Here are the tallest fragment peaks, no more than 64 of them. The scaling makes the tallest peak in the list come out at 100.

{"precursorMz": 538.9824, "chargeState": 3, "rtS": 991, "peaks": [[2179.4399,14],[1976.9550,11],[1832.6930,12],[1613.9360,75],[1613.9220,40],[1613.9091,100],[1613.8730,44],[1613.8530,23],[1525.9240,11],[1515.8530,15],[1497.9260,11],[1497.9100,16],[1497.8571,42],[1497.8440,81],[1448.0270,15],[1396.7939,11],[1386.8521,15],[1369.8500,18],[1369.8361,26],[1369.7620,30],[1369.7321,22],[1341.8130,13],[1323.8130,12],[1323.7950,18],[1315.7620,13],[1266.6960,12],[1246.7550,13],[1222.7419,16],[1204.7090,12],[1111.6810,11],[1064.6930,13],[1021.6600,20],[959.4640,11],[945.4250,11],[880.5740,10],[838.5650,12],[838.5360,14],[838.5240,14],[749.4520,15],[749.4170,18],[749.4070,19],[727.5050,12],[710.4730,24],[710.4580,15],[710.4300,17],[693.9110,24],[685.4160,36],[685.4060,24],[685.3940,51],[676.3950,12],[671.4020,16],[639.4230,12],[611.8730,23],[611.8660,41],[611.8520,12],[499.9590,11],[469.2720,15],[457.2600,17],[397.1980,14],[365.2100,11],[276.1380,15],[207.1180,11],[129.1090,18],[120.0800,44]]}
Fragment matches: 639.4230 -> b6 | 710.4730 -> b7 +A | 838.5650 -> b8 +K | 1222.7419 -> b12 | 611.8660 -> b12²⁺ | 685.4060 -> b13²⁺ +F | 1497.8571 -> b14 +Q | 749.4170 -> b14²⁺ | 1204.7090 -> b12-H2O | 676.3950 -> b13-H2O²⁺ | 120.0800 -> imm. F
Shortlist:
- LRGLAKAKPEASFQV [probable]
PTMs: none
Explained intensity: 19%
Backbone bonds with an ion: 6 of 14
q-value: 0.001
Protein's organism: Homo sapiens

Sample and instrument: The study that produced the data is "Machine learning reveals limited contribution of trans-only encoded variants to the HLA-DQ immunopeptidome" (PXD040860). The sample under study is from Homo sapiens. Sample conditions: run type: fraction series; strain: IHW09043; material: HLA-homozygous B lymphoblastoid cells; medium: RPMI with 15% fetal bovine serum and sodium pyruvate; extract: HLA-DQ-bound peptides (SPVL3 antibody affinity eluate); fraction: RP-HPLC fraction 20. The peptides were not produced by a protease digestion step. Instrument: TripleTOF 5600.